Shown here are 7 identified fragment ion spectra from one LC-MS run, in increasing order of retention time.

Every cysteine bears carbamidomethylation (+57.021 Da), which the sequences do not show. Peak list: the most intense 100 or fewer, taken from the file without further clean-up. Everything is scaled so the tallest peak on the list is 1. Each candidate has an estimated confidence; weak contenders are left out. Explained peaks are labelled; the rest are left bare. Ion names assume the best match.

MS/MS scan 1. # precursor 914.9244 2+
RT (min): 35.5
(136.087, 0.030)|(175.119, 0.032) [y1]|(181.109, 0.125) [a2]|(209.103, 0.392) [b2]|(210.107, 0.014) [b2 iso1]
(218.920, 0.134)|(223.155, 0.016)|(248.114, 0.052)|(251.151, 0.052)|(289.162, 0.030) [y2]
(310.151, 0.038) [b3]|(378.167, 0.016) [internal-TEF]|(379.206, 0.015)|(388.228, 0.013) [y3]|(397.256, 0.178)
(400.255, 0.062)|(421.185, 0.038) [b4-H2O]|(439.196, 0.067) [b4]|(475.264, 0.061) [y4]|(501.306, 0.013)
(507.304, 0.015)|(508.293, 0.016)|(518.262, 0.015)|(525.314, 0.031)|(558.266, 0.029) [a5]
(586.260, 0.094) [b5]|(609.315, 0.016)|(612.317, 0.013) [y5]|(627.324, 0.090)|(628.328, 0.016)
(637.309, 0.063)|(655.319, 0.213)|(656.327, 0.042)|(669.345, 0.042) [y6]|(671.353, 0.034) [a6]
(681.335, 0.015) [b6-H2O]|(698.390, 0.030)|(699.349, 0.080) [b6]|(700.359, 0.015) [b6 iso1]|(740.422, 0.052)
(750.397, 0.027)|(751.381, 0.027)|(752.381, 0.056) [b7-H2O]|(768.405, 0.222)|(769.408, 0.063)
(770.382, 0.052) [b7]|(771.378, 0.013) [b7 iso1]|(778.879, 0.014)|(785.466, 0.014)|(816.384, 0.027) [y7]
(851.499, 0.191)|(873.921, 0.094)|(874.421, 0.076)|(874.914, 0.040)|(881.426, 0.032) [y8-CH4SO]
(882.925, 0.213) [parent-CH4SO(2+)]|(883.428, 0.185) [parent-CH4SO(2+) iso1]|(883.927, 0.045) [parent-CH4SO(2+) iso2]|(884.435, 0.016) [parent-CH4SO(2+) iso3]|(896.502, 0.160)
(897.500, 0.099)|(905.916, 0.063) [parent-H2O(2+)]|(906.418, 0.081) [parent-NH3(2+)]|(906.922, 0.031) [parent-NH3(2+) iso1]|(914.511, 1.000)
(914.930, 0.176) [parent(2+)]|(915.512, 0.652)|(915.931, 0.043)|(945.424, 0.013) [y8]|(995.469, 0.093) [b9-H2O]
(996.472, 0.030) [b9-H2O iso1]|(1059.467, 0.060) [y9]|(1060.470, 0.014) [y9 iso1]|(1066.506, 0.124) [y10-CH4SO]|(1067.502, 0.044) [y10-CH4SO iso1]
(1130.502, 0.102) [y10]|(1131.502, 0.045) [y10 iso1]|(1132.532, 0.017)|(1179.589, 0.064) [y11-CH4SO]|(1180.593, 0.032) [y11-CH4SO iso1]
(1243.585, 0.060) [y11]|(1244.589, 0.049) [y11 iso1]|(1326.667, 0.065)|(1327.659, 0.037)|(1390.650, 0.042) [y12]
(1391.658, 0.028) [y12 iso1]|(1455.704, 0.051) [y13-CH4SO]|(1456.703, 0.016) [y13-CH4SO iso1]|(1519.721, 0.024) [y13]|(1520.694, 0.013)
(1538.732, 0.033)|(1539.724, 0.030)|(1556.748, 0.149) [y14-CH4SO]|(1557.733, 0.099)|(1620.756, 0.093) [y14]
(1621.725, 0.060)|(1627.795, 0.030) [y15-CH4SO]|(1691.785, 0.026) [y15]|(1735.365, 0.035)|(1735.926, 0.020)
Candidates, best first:
1. HATEFLANEM(+15.99)GHSVNR (secure, 99%)
Modified residues: oxidation on M10
Molecular formula: C76H117N25O26S
Calculated monoisotopic mass: 1827.8322 Da
Cleavages seen: 15 of 15
From protein: Glycerol-3-phosphate dehydrogenase (Gpo1, Q7K569)

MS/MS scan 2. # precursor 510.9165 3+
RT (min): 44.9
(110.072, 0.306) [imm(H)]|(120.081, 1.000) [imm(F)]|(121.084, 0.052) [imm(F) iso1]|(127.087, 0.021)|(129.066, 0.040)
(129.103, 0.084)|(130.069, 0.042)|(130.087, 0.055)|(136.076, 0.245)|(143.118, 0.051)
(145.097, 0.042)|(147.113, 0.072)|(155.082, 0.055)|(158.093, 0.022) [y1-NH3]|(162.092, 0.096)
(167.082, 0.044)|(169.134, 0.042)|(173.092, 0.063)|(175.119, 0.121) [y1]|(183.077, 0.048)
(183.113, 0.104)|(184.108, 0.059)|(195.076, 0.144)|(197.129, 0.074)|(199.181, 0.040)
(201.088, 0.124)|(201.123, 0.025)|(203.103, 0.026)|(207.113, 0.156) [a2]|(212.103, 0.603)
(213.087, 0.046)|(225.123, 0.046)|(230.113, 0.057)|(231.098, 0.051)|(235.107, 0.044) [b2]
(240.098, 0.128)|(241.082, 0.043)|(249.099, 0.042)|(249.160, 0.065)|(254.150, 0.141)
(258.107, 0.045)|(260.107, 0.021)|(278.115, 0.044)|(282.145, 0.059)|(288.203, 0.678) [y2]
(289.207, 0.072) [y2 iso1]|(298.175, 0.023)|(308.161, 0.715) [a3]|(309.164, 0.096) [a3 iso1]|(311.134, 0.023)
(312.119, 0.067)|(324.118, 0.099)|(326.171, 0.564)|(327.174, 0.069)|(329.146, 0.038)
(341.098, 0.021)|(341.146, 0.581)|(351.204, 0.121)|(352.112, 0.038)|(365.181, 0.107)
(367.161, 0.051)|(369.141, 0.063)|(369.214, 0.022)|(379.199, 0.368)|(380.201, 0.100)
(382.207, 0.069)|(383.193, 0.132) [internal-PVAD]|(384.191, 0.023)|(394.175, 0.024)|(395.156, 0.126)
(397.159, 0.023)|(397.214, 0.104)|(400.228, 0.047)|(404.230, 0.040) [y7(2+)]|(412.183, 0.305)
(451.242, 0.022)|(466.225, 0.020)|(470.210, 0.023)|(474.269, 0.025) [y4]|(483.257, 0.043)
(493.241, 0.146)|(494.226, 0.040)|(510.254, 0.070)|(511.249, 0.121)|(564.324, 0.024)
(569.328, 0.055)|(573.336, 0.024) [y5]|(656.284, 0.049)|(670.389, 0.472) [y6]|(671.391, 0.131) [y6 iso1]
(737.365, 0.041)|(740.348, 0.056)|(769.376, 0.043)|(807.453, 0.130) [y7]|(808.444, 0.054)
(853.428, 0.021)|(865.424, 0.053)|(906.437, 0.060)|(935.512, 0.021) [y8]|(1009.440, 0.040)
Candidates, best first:
1. FSTEMQHPVADLR (secure, 99%)
Modified residues: none
Molecular formula: C66H103N19O21S
Calculated monoisotopic mass: 1529.7297 Da
Cleavages seen: 8 of 12
From protein: Nuak family kinase, isoform M (Nuak, A0A6H2EG35)

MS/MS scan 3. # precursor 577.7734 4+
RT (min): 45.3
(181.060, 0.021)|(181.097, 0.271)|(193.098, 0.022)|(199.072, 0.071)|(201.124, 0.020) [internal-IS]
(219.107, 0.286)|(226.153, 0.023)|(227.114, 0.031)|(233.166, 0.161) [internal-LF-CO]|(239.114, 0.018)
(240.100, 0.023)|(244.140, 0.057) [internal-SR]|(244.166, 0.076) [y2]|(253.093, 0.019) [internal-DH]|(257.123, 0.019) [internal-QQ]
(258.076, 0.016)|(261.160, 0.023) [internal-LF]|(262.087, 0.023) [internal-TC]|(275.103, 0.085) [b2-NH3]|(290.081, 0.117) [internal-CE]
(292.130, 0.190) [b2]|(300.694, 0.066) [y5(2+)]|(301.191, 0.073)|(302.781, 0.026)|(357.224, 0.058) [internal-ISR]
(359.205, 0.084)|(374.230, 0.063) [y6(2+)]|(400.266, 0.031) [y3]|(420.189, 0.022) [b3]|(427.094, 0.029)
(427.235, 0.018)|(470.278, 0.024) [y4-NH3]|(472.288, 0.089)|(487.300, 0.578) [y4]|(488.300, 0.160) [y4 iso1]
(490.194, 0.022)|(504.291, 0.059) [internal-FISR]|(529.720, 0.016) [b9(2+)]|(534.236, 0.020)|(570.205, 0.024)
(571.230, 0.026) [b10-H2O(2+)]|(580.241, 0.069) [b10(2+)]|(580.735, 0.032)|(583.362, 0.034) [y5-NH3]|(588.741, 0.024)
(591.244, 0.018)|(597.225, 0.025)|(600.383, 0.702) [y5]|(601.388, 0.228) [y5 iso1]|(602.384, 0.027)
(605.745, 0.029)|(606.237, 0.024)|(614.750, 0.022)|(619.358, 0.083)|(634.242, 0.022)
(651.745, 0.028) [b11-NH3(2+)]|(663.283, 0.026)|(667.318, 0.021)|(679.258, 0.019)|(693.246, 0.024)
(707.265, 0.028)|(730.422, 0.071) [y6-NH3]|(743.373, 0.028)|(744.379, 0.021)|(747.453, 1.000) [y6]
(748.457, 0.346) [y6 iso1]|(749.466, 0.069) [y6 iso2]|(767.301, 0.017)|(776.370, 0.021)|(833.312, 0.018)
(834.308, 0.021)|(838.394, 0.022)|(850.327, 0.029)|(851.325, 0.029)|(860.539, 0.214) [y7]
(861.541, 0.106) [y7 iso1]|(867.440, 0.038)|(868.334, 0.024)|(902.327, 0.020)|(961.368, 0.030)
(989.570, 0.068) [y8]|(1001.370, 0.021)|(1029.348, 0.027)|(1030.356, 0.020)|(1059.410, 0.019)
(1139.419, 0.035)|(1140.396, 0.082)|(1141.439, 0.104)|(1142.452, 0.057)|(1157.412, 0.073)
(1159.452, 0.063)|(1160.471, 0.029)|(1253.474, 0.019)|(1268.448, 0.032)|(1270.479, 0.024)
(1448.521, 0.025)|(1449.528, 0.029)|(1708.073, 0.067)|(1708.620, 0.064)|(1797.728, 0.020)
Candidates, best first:
1. YQQVDHDDGTCELFISRPK (secure, 99%)
Modified residues: only the fixed ones
Molecular formula: C99H150N28O34S
Calculated monoisotopic mass: 2307.0590 Da
Cleavages seen: 11 of 18
From protein: Stretchin-Mlck, isoform R (Strn-Mlck, A1ZA73)

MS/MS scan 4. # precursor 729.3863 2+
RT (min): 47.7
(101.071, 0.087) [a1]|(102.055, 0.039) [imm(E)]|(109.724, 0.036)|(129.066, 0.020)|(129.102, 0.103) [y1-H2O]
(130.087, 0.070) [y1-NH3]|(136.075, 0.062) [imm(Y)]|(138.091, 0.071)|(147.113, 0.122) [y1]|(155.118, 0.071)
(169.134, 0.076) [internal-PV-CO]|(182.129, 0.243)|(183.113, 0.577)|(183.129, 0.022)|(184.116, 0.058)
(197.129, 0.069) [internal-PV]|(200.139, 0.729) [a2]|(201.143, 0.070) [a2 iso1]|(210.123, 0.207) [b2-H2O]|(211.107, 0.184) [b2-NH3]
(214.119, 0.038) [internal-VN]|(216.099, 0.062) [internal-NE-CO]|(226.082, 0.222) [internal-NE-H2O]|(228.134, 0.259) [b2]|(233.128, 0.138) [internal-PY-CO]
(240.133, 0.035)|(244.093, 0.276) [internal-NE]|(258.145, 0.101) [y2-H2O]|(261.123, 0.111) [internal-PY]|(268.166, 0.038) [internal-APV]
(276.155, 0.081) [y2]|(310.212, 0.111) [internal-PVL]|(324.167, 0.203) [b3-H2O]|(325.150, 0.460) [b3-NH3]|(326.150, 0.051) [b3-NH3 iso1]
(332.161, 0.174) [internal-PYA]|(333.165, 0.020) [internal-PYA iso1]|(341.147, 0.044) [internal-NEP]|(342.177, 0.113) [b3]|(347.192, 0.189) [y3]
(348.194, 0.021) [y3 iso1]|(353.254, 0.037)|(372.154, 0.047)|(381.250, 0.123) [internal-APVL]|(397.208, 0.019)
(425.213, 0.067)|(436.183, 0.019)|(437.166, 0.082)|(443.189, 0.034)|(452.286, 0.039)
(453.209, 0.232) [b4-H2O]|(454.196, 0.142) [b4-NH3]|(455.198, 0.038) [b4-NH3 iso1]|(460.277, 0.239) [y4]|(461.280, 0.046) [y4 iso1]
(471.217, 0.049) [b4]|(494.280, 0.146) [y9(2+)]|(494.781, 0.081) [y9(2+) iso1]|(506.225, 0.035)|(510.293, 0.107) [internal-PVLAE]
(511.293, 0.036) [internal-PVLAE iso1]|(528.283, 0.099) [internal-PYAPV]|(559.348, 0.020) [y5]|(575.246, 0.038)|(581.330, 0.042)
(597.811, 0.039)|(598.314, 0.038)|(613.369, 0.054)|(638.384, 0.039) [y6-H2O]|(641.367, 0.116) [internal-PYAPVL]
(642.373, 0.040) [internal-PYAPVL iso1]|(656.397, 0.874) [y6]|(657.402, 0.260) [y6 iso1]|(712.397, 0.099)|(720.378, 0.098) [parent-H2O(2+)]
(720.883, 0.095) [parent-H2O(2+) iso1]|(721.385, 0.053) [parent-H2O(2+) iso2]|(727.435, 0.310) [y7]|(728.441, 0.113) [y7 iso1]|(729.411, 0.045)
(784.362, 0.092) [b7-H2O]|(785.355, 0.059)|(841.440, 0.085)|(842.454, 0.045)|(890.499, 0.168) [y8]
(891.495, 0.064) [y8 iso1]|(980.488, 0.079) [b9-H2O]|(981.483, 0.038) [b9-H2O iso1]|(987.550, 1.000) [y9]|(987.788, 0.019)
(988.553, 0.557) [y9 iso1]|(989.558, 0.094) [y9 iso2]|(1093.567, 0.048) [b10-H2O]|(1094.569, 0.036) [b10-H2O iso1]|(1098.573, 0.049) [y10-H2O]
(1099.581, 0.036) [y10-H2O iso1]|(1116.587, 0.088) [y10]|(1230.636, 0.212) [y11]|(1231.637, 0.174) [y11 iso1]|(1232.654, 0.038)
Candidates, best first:
1. QVNEPYAPVLAEK (secure, 99%)
Modified residues: none
Molecular formula: C66H104N16O21
Calculated monoisotopic mass: 1456.7562 Da
Cleavages seen: 11 of 12
From protein: LD30122p (Vap33, Q9W4N8)

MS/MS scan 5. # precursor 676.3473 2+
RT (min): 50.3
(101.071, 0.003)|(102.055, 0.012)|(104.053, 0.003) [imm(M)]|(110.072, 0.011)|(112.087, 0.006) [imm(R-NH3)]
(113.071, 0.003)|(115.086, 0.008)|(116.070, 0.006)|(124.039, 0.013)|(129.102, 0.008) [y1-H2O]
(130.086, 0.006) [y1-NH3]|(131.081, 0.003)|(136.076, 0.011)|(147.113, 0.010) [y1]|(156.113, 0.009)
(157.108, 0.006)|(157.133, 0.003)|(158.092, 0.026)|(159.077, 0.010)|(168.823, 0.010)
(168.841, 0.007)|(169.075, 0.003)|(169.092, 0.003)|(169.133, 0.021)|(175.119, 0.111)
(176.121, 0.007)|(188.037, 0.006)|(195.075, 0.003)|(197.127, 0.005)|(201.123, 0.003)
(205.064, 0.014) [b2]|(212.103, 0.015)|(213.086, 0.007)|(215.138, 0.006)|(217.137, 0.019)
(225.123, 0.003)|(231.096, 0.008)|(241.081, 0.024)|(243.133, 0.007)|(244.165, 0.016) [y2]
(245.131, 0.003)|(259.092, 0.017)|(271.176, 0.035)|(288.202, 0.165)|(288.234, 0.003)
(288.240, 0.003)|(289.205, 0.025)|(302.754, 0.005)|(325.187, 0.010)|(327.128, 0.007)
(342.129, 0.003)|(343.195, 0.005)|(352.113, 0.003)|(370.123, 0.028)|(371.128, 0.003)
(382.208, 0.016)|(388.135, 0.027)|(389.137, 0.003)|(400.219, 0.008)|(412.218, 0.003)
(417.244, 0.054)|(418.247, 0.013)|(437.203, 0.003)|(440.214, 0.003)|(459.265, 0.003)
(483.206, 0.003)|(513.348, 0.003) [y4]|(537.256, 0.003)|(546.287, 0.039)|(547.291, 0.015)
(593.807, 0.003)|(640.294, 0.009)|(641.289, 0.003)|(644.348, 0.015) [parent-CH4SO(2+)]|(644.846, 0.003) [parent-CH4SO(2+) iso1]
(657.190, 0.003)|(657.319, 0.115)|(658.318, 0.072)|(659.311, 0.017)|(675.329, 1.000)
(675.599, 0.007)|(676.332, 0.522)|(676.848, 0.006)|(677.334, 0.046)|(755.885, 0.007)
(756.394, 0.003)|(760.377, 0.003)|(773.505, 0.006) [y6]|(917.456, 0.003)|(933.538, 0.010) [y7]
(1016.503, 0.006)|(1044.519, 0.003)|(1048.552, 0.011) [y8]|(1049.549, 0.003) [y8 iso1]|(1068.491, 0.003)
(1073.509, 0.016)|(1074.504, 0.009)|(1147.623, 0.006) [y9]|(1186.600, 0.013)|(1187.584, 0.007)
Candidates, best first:
1. GM(+15.99)VDCFIRIPK (probable, 90%)
Modified residues: oxidation on M2
Molecular formula: C59H98N16O16S2
Calculated monoisotopic mass: 1350.6788 Da
Cleavages seen: 7 of 10
From protein: ADP,ATP carrier protein (sesB, Q26365)

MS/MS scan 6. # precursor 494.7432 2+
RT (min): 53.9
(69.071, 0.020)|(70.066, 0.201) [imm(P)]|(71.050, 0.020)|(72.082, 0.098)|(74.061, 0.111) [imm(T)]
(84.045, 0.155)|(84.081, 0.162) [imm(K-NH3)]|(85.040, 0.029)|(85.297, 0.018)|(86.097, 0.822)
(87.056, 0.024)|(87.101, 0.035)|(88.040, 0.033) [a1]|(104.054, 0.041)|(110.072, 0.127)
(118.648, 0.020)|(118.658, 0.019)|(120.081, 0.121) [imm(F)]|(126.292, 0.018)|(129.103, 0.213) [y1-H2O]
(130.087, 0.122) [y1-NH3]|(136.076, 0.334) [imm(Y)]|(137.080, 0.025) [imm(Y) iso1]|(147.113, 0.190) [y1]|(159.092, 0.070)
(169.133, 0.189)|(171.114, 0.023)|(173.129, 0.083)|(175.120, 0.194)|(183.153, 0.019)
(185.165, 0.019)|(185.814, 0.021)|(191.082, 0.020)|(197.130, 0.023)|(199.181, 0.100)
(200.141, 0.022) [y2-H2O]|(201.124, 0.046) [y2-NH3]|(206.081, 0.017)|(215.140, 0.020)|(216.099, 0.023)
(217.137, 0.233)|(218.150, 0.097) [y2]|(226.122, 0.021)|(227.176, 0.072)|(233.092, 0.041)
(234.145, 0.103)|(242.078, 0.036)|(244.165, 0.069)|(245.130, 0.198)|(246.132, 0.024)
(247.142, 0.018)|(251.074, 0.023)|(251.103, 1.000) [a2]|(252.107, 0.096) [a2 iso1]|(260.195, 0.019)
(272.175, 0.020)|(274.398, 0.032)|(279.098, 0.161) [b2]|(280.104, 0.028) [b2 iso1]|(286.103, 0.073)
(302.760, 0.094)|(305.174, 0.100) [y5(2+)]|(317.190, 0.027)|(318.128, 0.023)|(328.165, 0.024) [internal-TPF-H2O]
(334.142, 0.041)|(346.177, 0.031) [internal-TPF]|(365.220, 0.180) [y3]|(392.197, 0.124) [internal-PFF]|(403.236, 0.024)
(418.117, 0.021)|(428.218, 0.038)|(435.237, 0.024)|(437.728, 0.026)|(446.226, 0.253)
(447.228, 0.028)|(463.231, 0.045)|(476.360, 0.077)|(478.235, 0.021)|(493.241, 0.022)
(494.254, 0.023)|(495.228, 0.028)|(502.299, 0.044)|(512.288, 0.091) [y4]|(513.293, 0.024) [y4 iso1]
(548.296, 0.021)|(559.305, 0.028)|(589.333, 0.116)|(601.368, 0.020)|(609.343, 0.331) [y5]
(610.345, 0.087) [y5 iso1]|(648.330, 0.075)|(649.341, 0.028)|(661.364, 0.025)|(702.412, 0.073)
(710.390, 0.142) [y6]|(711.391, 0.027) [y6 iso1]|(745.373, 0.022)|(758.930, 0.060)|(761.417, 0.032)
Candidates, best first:
1. DYTPFFAK (secure, 99%)
Modified residues: none
Molecular formula: C49H65N9O13
Calculated monoisotopic mass: 987.4702 Da
Cleavages seen: 6 of 7

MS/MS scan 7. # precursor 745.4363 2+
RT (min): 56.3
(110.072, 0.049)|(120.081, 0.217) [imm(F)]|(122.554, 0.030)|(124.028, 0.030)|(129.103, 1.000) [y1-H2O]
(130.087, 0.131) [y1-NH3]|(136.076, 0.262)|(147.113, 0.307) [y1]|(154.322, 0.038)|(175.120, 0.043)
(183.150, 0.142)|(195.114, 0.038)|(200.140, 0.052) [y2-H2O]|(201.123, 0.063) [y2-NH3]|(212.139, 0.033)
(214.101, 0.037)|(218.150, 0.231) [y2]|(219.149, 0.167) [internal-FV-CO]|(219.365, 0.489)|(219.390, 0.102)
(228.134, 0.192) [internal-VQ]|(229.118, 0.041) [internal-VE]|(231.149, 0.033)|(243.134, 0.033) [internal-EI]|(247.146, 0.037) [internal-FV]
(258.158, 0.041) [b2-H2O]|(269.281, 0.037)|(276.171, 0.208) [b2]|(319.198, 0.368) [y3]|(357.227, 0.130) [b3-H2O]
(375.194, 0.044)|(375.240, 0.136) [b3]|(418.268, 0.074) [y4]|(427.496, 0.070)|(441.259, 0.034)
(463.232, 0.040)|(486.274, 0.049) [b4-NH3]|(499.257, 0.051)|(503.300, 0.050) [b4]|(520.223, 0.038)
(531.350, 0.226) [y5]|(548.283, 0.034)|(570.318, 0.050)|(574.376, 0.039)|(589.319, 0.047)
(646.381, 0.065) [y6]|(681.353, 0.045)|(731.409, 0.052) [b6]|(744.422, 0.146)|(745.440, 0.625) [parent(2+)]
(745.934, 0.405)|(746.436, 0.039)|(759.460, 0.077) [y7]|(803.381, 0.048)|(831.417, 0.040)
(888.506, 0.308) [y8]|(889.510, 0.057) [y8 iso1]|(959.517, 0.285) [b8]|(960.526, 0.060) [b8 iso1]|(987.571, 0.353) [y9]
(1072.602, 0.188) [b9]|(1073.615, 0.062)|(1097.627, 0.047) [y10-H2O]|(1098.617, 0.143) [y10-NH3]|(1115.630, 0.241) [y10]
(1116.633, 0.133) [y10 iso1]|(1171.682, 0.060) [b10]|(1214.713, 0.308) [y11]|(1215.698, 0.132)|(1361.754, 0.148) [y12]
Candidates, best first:
1. KFVQVEIDLVTAK (secure, 99%)
Modified residues: none
Molecular formula: C69H116N16O20
Calculated monoisotopic mass: 1488.8552 Da
Cleavages seen: 12 of 12
From protein: Tropomyosin-2 (Tm2, P09491)

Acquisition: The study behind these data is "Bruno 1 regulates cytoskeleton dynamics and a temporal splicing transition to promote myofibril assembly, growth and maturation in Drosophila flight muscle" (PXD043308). Organism: Drosophila melanogaster. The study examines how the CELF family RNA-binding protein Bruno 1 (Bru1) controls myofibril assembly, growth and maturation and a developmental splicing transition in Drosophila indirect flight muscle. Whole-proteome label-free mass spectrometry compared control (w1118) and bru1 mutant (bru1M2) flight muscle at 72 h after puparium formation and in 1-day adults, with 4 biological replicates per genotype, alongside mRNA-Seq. Recorded for this sample: material: flight muscle. Proteolysis was carried out with trypsin. Spectra were recorded on Q Exactive HF using HCD fragmentation.